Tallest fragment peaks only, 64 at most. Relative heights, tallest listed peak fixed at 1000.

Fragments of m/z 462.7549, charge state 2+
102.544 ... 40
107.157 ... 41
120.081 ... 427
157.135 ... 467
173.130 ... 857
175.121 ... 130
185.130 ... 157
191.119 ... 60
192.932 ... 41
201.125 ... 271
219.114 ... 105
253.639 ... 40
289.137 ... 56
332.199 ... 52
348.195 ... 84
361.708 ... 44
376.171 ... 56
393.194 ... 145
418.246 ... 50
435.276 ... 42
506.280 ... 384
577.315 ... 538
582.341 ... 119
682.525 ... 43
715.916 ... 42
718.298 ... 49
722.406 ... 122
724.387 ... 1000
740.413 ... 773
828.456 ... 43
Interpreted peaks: y1 +R at 175.121; y3 +MS at 393.194; y4 +L at 506.280; y5 +A at 577.315; y6 +F at 724.387; b2 +SL at 201.125; b3 +F at 348.195; y3-NH3 at 376.171; a2 at 173.130; int. AL-CO at 157.135; int. AL at 185.130; int. FA-CO at 191.119; int. FA at 219.114; int. LFA at 332.199; imm. F at 120.081
Proposed peptide: SLFALMSR
Match confidence: very high
Modified residues: none
Monoisotopic mass: 923.4899 Da
Mass error: +5.8 ppm
Share of listed intensity explained: 75%
Backbone bonds with an ion: 5 of 7
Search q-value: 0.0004
From protein: Probable potassium transport system protein Kup (trkD, A0A4V0YRE5)
Order taken from the database: S1-L2, M6-S7

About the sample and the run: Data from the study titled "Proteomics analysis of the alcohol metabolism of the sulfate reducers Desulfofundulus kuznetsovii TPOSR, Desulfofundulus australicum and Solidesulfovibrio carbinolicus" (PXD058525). Sample conditions: material: cells; genotype: wild type; treatment: electron donor: ethanol; dose: 20 mM; medium: sulfate basal medium with cobalt and vitamin B12; time: mid-exponential phase. Peptides were generated by digestion with trypsin. Instrument and fragmentation method: Orbitrap Exploris 480, HCD.